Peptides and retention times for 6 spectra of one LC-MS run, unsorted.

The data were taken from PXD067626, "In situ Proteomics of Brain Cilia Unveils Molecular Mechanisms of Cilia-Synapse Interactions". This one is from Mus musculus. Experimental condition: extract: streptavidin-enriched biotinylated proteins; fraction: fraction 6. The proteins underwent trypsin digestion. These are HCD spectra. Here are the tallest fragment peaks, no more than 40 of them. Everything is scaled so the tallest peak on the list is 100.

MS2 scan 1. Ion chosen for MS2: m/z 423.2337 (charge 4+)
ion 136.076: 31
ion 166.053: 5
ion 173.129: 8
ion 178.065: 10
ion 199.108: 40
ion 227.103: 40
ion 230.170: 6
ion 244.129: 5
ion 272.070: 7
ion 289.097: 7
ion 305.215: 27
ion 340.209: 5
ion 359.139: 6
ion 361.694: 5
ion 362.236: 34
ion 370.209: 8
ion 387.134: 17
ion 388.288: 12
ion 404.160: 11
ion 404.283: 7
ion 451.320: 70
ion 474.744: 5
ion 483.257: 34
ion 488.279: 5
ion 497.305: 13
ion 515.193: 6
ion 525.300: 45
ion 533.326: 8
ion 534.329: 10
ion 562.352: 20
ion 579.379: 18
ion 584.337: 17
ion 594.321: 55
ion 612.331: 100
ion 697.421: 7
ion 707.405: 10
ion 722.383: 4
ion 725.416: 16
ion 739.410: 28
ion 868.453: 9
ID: (+304.21)-GYSIPEC(+57.02)QK(+304.21) (prob. 99%)
Peak annotations:
ion	m/z
y1	451.320
y2	579.379
y3	739.410
y3 2+	370.209
y4	868.453
y5 2+	483.257
b1	362.236
b2	525.300
b3	612.331
b4	725.416
y2-NH3	562.352
y3-NH3	722.383
y3-NH3 2+	361.694
y5-NH3 2+	474.744
b3-H2O	594.321
b4-H2O	707.405
a2	497.305
a3	584.337
a4	697.421
internal PE-CO	199.108
internal PE	227.103
internal C(+57.02)Q	289.097
internal PEC(+57.02)	387.134
internal PEC(+57.02)Q	515.193
imm Y	136.076
tag ion	305.215
RT (min): 36.5

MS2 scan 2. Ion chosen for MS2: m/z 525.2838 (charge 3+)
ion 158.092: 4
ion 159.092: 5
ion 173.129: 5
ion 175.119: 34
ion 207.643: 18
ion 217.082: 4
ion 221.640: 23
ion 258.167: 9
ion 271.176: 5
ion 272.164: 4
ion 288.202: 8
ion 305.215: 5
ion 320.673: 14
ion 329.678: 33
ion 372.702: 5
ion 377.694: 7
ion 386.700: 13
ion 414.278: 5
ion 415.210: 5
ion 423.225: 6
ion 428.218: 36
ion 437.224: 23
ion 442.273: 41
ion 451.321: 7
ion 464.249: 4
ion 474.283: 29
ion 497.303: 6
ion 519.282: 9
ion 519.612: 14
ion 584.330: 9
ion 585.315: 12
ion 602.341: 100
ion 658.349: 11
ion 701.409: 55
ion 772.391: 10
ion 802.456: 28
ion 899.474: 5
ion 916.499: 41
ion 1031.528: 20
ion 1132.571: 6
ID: (+304.21)-HTDNTVQWLR (prob. 99%)
Peak annotations:
ion	m/z
y1	175.119
y2	288.202
y3	474.283
y4	602.341
y5	701.409
y6	802.456
y7	916.499
y8	1031.528
y9	1132.571
b1	442.273
b1 2+	221.640
b2 2+	272.164
b3	658.349
b3 2+	329.678
b4	772.391
b4 2+	386.700
b5 2+	437.224
y1-NH3	158.092
y2-NH3	271.176
y4-H2O	584.330
y4-NH3	585.315
y7-NH3	899.474
b3-H2O 2+	320.673
b4-H2O 2+	377.694
b5-H2O 2+	428.218
a1	414.278
precursor-H2O 3+	519.282
precursor-NH3 3+	519.612
internal TD	217.082
imm W	159.092
tag ion	305.215
RT (min): 31.8

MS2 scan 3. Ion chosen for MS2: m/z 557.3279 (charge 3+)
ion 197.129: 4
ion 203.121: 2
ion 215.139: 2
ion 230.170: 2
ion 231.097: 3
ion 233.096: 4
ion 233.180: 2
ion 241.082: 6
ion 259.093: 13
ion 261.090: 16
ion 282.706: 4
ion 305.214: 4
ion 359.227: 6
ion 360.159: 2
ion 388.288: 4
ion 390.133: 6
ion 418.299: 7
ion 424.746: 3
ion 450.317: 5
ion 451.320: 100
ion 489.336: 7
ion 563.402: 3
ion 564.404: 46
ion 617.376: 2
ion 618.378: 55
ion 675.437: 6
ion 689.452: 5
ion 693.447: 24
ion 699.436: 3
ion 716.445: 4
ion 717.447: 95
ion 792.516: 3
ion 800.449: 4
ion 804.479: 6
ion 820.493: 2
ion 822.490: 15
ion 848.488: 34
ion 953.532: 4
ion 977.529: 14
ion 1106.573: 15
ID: (+304.21)-IAEVMEELK(+304.21) (prob. 99%)
Peak annotations:
ion	m/z
y1	451.320
y2	564.404
y2 2+	282.706
y3	693.447
y4	822.490
y5	953.532
b1	418.299
b2	489.336
b3	618.378
b4	717.447
b5	848.488
b6	977.529
b7	1106.573
y3-H2O	675.437
y4-H2O	804.479
b4-H2O	699.436
a4	689.452
a5	820.493
internal EE-CO	231.097
internal ME-CO	233.096
internal EE-H2O	241.082
internal EE	259.093
internal ME	261.090
internal EVM	360.159
internal MEE	390.133
tag ion	305.214
RT (min): 78.5

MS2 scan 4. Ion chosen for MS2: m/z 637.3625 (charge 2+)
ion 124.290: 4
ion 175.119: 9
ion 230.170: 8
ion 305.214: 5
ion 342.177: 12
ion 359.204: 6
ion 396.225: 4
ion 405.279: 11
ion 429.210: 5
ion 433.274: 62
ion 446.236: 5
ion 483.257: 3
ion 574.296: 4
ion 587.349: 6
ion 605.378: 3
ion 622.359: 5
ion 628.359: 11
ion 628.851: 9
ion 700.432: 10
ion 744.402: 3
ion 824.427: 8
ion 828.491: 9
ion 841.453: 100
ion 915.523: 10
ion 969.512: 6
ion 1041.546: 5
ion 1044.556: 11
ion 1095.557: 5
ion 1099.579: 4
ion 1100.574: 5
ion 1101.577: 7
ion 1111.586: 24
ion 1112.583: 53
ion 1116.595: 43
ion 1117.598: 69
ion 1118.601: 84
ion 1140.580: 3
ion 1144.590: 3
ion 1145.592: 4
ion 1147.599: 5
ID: (+304.21)-QPGIQSPSR (prob. 99%)
Peak annotations:
ion	m/z
y1	175.119
y3	359.204
y4	446.236
y5	574.296
y7	744.402
y8	841.453
b1	433.274
b3	587.349
b4	700.432
b5	828.491
b6	915.523
y3-NH3	342.177
y4-NH3	429.210
y8-NH3	824.427
a1	405.279
precursor-H2O 2+	628.359
precursor-NH3 2+	628.851
internal PGIQ	396.225
internal PGIQS	483.257
tag ion	305.214
RT (min): 15.4

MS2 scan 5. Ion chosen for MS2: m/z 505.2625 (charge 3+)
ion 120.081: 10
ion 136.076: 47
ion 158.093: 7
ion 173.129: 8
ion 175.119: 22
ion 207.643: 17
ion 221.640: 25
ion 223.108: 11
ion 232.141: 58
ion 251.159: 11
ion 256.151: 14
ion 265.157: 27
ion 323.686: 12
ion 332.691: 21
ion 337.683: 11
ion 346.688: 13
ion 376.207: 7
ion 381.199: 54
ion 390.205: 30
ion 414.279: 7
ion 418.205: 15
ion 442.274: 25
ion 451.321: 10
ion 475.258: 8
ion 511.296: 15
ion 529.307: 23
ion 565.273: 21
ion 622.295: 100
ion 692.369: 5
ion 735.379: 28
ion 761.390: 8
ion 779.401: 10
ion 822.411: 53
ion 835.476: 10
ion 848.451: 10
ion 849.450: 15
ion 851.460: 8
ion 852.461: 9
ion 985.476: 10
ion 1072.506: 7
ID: (+304.21)-HSYSLGFADGR (prob. 99%)
Peak annotations:
ion	m/z
y1	175.119
y2	232.141
y4	418.205
y5	565.273
y6	622.295
y7	735.379
y8	822.411
y9	985.476
y10	1072.506
b1	442.274
b1 2+	221.640
b2	529.307
b2 2+	265.157
b3	692.369
b3 2+	346.688
b4	779.401
b4 2+	390.205
b6 2+	475.258
y1-NH3	158.093
b2-H2O	511.296
b2-H2O 2+	256.151
b3-H2O 2+	337.683
b4-H2O	761.390
b4-H2O 2+	381.199
a1	414.279
imm F	120.081
imm Y	136.076
RT (min): 30.5

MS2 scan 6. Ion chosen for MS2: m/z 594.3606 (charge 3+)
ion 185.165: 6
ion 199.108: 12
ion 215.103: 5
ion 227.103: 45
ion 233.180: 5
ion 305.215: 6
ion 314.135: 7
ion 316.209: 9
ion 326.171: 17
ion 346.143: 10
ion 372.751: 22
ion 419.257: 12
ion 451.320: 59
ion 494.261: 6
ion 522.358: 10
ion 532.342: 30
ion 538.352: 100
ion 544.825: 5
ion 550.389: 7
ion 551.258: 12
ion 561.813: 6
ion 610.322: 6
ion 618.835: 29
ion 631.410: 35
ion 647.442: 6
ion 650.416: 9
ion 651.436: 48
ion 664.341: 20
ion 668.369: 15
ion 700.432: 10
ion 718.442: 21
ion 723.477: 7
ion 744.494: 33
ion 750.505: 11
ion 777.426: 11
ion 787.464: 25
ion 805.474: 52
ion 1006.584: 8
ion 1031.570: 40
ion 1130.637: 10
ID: (+304.21)-NIVSSPEVISK(+304.21) (prob. 99%)
Peak annotations:
ion	m/z
y1	451.320
y2	538.352
y3	651.436
y4	750.505
b1	419.257
b2	532.342
b3	631.410
b4	718.442
b5	805.474
b7	1031.570
b8	1130.637
b4-H2O	700.432
b5-H2O	787.464
internal PE-CO	199.108
internal PE	227.103
internal SPE	314.135
internal PEV	326.171
tag ion	305.215
RT (min): 55.1